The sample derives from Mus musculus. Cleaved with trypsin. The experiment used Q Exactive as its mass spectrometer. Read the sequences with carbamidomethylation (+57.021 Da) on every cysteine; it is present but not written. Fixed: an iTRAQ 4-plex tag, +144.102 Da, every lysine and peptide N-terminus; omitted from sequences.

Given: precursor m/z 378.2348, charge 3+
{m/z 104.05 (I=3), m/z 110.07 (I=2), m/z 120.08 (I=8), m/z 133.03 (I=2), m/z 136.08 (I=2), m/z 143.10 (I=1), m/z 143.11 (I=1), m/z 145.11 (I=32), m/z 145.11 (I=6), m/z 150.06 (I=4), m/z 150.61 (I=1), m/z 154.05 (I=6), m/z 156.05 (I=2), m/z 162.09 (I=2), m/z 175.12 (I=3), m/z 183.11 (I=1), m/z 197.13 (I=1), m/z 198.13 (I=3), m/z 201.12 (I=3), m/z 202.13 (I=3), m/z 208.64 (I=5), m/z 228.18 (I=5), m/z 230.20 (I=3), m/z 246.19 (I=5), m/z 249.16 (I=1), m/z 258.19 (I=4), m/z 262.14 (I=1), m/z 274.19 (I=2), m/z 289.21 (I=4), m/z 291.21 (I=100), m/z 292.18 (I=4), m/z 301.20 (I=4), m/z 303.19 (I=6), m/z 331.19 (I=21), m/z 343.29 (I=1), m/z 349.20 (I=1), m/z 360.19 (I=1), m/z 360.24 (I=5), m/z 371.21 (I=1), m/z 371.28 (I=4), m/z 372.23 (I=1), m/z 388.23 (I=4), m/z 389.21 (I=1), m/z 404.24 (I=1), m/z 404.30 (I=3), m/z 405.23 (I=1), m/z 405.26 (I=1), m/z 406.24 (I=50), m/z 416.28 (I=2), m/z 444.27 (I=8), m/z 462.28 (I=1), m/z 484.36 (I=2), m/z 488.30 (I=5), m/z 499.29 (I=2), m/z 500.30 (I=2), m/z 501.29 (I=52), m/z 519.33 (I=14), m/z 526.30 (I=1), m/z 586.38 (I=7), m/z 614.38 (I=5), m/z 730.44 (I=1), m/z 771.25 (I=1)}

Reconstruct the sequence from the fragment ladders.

Since the precursor at m/z 378.2348 has charge 3+, its neutral mass is 1131.683 Da.

y series, C-terminal end first, starting from the mass of water plus a proton (19.018):
y1 291.21: +272.19 = K(+144.10)
y2 406.24: +115.03 = D
y3 519.33: +113.09 = L/I
From the final y ion to the whole peptide (MH+): 613.36 = a gap of unknown composition

Stepping through the b ions from the N-terminus, beginning from a proton (1.007):
b1 331.19: +330.18 = W with the terminal +144.10
b2 444.27: +113.08 = L/I
b3 501.29: +57.02 = G
b4 614.38: +113.09 = L/I
(MH+ - H2O) less the final b ion: 500.30 = a gap of unknown composition

The peptide in the match is WLGILDK, at 1131.690 Da by calculation. Note that the steps do not separate L from I.

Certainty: confident
Peak assignments: 291.21 is y1 | 501.29 is b3 | 406.24 is y2 | 145.11 is intact tag | 331.19 is b1 | 519.33 is y3 | 444.27 is b2 | 586.38 is a4 | 303.19 is a1 | 614.38 is b4 | 388.23 is y2-H2O | 416.28 is a2 | 274.19 is y1-NH3 | 389.21 is y2-NH3 | 372.23 is parent-H2O+++